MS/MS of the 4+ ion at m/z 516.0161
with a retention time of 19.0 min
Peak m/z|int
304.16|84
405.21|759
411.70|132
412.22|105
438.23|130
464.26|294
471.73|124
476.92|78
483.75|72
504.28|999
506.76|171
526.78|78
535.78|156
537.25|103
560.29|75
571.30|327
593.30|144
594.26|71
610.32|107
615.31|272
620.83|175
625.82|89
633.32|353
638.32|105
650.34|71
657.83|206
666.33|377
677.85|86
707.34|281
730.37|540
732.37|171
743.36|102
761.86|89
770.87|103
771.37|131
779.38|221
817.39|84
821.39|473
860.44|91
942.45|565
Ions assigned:
304.16  y2
405.21  y3
464.26  b5
471.73  y8^2+
476.92  b15^3+
504.28  y4
535.78  y9^2+
571.30  y10^2+
593.30  b6
615.31  y5-H2O
620.83  y11^2+
633.32  y5
650.34  b7
657.83  b14-NH3^2+
666.33  b14^2+
677.85  y12^2+
707.34  b8
730.37  y6
770.87  b16-NH3^2+
771.37  b16-NH3^2+ iso1
779.38  b16^2+
821.39  b9
942.45  y8
ID: LGHGVEGGNVAKPDPEVTER (confidence 99%)
Formula: C87H141N27O31 | Monoisotopic mass: 2060.0287 Da | Error: +3.2 ppm | Matched intensity: 79% | Backbone bonds with an ion: 13 of 19 | Organism: Bos taurus | Precursor neutral mass: 2060.035 Da

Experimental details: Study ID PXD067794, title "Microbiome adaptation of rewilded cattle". The sample is from Bos taurus. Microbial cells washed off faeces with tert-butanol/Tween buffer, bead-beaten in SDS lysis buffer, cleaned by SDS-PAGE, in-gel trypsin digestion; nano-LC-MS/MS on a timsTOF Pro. Experimental condition: material: feces; setting: rewilded free-ranging herd, forest and coastal foraging; extract: microbial cell protein, in-gel tryptic digest. The protease here was trypsin. Instrument of acquisition: timsTOF Pro.